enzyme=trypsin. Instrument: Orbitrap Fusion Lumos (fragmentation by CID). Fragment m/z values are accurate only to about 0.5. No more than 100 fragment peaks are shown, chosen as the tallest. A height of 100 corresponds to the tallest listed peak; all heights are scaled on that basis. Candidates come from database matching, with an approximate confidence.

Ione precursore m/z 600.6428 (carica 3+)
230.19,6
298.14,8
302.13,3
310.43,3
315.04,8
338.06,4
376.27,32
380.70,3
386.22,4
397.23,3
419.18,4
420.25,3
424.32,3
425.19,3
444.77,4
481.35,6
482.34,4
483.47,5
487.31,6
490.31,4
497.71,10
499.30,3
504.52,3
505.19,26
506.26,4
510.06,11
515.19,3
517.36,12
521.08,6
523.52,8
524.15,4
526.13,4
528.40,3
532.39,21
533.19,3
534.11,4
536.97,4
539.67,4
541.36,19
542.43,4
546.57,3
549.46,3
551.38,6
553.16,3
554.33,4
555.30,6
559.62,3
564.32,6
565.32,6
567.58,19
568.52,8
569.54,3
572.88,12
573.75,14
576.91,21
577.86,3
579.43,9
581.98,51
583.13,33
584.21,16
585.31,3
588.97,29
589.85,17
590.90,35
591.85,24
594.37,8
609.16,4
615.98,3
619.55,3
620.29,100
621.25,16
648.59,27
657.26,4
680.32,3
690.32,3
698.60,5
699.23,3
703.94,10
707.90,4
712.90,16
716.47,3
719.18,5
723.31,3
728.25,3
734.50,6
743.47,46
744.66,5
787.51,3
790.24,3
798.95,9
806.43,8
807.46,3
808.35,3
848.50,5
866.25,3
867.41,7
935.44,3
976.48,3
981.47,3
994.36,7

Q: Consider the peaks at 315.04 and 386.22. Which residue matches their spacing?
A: Spacing 71.18 -> alanine (A), residue mass 71.04.

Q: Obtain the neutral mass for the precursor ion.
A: 1798.907 Da, which is the difference m/z − 1.00728 multiplied by 3.

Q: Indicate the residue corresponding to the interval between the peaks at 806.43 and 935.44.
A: A difference of 129.01 is observed; it matches glutamate (E), residue mass 129.04.

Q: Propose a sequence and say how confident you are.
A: WQATVHAAESVDEK[TMT6plex], probability 0.99

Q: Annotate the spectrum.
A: 376.27 [y1], 505.19 [y2], 620.29 [y3], 806.43 [y5], 935.44 [y6], 743.47 [y12++], 315.04 [b2], 386.22 [b3], 723.31 [b6], 994.36 [b9], 497.71 [b9++], 541.36 [b10++], 590.90 [b11++], 712.90 [b13++], 298.14 [b2-NH3], 532.39 [b10-H2O++], 581.98 [b11-H2O++], 703.94 [b13-H2O++], 648.59 [b12++ or y10-H2O++], 506.26 [y2 isotope], 621.25 [y3 isotope]

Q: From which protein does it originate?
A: Large ribosomal subunit protein mL65 (MRPS30, Q9NP92), residues 66 to 79.

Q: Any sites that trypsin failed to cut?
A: Missed sites: 0.

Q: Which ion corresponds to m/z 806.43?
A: m/z 806.43 is labelled y5, which refers to the last 5 residues (SVDEK), charge 1+.

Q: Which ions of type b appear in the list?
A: b2, b3, b6, b9, b10, b11 and b13.